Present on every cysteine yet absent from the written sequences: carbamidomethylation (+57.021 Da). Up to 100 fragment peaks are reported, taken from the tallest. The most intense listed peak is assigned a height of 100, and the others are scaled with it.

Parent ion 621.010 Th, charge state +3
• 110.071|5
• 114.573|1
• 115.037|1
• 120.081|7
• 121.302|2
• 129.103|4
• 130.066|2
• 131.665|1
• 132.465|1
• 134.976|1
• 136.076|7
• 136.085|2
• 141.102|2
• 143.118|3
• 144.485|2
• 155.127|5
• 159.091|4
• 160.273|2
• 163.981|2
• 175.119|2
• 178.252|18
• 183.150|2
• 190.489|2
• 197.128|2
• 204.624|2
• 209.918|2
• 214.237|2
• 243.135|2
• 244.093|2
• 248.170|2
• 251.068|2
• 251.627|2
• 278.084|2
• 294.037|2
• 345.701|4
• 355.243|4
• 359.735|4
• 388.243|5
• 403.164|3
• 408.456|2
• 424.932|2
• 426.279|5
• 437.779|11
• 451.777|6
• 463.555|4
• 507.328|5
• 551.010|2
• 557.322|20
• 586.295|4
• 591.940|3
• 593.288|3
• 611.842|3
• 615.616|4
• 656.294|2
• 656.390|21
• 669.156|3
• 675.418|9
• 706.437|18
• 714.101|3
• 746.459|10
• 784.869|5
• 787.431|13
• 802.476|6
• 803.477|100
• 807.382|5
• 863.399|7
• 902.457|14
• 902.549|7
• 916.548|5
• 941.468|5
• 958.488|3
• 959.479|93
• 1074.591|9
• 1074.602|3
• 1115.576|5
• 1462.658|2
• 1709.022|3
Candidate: LNR[+10.0083]LPAAGVGDMVMATVK[+8.0142]
Conf.: 99%
Modifications: a heavy SILAC label on R3 and a heavy SILAC label on K18; Formula: C67[13C]12H139N17[15N]6O23S2; Theoretical neutral mass: 1860.0080 Da; Matched intensity: 61%; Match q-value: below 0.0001; From protein: Large ribosomal subunit protein uL14 (RPL23, P62829); Protein positions: 49-66; Protein's organism: Homo sapiens; Residues whose order the peaks leave open: L1-L4, P5-A6, T16-V17
Peak assignments:
155.13,y1
355.24,y3
403.16,internal-VGDM
426.28,y4
451.78,b9^2
507.33,b4
557.32,y5
656.39,y6
675.42,b6
746.46,b7
787.43,y7
803.48,b8
902.46,y8
902.55,b9
941.47,y9-H2O
959.48,y9
1074.59,b11
1115.58,y11

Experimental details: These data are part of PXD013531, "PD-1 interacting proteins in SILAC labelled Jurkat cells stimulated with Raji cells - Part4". The sample material stems from Homo sapiens. Sample conditions: strain: Jurkat T cells with heavy-labelled Raji B cells; material: PD-1-OST affinity-purified complexes from cell lysate; extract: Strep-Tactin affinity purification. enzyme=trypsin. Spectrometer: Orbitrap Fusion Lumos. The software merged each recognised isotope cluster into one peak at charge 1.